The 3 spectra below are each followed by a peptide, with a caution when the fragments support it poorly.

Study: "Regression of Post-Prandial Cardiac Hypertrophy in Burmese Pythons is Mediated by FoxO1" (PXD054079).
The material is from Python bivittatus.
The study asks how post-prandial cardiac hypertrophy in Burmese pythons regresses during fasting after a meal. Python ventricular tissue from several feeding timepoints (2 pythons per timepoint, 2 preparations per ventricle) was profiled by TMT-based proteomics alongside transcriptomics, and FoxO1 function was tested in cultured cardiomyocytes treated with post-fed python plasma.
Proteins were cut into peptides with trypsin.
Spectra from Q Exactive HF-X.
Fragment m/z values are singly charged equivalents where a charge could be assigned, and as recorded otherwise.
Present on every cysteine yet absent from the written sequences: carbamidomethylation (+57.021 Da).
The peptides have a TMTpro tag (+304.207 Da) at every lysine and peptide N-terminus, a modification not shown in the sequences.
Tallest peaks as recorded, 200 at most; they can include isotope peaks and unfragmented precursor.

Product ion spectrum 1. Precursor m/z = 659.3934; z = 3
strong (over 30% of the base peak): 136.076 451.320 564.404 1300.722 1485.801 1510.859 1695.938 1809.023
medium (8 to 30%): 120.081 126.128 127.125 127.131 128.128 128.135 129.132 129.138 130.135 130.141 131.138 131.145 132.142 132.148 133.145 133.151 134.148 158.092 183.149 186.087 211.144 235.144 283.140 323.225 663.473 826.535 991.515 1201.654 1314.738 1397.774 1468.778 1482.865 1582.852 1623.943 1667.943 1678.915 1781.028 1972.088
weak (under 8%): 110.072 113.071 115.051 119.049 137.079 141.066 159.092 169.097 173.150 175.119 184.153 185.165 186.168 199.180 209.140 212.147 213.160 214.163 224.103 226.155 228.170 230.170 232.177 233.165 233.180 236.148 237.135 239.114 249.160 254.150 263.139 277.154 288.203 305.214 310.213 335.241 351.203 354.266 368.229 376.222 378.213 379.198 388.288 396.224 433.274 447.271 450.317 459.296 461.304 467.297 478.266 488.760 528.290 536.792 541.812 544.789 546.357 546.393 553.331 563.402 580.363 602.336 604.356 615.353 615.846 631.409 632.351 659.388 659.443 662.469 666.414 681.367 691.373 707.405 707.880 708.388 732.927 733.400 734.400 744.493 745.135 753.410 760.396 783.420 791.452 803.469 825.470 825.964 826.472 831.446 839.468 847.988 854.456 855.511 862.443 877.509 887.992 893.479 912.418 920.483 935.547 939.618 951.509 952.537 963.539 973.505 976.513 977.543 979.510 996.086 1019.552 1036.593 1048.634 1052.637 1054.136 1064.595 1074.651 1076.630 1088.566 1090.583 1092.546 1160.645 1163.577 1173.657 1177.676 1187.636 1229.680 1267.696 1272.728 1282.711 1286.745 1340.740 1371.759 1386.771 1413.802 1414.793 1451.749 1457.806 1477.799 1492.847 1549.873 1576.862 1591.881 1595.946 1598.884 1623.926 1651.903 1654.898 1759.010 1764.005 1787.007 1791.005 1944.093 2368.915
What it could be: not identified

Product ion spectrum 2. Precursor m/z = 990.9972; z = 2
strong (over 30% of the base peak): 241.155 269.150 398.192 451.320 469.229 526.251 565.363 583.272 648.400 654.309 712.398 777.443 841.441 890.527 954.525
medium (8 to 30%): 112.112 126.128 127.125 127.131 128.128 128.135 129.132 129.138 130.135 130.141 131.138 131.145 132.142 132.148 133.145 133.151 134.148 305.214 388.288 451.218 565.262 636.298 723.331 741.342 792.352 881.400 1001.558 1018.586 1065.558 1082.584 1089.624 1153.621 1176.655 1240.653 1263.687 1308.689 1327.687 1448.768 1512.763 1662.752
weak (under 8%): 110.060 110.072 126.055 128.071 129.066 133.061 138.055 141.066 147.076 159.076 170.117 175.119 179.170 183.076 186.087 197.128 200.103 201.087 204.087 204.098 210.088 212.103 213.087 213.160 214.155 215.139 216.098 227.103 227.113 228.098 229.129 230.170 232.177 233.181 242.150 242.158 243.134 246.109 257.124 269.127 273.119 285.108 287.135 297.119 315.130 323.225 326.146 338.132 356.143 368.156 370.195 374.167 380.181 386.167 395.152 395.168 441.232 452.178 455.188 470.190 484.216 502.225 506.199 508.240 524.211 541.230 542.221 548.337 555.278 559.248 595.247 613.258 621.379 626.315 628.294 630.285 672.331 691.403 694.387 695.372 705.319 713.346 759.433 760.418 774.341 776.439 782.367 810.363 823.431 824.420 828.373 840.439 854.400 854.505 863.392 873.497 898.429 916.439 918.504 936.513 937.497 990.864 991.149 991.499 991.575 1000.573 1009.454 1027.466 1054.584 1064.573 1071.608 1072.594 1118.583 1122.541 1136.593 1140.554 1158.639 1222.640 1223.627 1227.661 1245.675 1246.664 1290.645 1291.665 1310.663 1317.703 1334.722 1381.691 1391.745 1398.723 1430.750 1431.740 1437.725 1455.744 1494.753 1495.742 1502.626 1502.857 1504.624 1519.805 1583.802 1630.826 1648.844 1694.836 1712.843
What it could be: no confident match

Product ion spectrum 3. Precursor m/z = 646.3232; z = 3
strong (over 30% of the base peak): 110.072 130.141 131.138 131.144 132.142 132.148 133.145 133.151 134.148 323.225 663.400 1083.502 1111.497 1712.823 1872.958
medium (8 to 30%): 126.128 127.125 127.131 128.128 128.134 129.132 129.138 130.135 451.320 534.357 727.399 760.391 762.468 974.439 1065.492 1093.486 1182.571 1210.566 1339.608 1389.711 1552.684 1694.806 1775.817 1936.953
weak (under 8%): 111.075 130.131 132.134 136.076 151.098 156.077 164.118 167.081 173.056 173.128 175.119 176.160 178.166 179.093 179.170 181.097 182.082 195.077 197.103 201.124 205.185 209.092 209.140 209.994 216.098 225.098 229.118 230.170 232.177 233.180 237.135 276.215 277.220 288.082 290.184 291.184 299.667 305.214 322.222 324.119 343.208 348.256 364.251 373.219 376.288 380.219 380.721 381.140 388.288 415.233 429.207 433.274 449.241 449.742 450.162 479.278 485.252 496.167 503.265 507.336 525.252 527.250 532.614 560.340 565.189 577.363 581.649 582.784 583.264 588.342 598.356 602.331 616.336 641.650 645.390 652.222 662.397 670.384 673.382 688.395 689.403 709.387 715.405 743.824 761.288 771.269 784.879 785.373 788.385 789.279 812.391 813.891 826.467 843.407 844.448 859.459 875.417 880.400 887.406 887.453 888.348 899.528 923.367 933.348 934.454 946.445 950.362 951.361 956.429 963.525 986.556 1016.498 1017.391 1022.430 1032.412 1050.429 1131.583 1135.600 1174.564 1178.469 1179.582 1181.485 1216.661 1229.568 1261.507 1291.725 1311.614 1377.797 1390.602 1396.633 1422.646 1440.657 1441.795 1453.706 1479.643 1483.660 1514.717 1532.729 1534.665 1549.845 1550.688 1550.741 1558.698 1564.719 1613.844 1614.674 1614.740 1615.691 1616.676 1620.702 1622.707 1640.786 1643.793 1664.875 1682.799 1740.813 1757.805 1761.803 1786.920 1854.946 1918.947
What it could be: no reliable match